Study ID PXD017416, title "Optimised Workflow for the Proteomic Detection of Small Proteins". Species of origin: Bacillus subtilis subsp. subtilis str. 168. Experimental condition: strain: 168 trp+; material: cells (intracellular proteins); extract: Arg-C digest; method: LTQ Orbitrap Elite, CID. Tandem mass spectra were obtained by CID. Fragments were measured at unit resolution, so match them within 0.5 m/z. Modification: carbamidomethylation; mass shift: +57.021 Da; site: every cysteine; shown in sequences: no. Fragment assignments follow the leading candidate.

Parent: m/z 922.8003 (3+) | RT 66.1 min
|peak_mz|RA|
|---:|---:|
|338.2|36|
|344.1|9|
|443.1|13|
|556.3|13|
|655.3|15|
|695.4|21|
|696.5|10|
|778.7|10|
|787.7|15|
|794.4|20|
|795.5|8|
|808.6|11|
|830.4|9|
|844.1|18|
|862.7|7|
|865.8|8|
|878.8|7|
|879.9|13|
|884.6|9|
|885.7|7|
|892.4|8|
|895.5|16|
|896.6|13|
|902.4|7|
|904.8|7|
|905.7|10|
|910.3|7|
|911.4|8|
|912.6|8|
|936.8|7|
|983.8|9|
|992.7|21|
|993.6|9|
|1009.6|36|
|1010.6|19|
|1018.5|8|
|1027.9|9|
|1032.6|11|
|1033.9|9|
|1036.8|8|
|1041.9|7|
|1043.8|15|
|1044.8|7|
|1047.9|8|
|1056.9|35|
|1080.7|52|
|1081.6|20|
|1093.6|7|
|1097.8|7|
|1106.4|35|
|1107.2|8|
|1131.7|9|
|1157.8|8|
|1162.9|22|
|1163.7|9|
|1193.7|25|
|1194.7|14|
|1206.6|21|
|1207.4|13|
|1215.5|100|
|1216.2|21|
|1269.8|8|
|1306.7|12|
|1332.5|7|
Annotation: 338.2 y2 +YR, 695.4 y5 +IED, 794.4 y6 +V, 895.5 y7 +T, 1009.6 y8 +N, 1080.7 y9 +A, 1193.7 y10 +L, 1306.7 y11 +L, 862.7 y14²⁺ +CEK, 992.7 y16²⁺ +EM, 1056.9 y17²⁺ +K, 1106.4 y18²⁺ +V, 1162.9 y19²⁺ +L, 808.6 y20³⁺ +V, 1269.8 y21²⁺ +D, 344.1 b3 +DLD, 443.1 b4 +V, 556.3 b5 +L, 655.3 b6 +V, 912.6 b8 +KE, 787.7 b13²⁺, 844.1 b14²⁺ +L, 879.9 b15²⁺ +A, 936.8 b16²⁺ +N, 1036.8 b18²⁺ +TV, 1157.8 b20²⁺ +IE, 1215.5 b21²⁺ +D, 884.6 y22³⁺ or a8, 696.5 y5 iso1, 795.5 y6 iso1, 1010.6 y8 iso1, 1081.6 y9 iso1, 1194.7 y10 iso1
Suggested sequence: DLDVLVKEMCEKLLANTVIEDYR
Match probability: 99%
Other candidates: none
Modifications: only the fixed ones; Error: -6.8 ppm; Intensity explained: 69%; Cleavages seen: 17 of 22; Protein: Phosphoribosylformylglycinamidine synthase subunit PurS (purS, P12049); Position in protein: 53-75; Protein's organism: Bacillus subtilis; Order taken from the database: D1-L2, C10-K12, I19-E20, Y22-R23